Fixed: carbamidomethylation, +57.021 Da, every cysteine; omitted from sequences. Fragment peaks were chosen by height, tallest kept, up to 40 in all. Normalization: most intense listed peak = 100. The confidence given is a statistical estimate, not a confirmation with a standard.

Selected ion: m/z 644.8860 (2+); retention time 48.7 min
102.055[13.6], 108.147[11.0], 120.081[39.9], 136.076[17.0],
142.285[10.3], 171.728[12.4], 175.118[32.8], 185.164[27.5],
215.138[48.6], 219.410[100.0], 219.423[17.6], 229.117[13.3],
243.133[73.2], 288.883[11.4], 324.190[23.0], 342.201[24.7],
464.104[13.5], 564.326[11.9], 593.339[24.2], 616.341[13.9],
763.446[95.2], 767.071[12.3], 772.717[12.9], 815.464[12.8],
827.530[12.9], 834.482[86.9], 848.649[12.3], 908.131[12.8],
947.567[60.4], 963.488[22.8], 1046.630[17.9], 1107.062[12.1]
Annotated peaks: 175.118 is y1, 593.339 is y5, 763.446 is y7, 834.482 is y8, 947.567 is y9, 1046.630 is y10, 243.133 is b2, 342.201 is b3, 324.190 is b3-H2O, 102.055 is a1, 215.138 is a2, 120.081 is imm. F
Suggested sequence: ELVLAGLFIASR, firm, 99%
Elemental formula: C60H101N15O16; Monoisotopic mass: 1287.7551 Da; Error: +1.8 ppm; Backbone bonds with an ion: 6 of 11; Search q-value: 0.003; Neutral mass: 1287.757 Da

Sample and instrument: The sample: organism: Homo sapiens; material: ancient dental calculus; protein fraction: insoluble (GuHCl). The proteins had been digested by trypsin.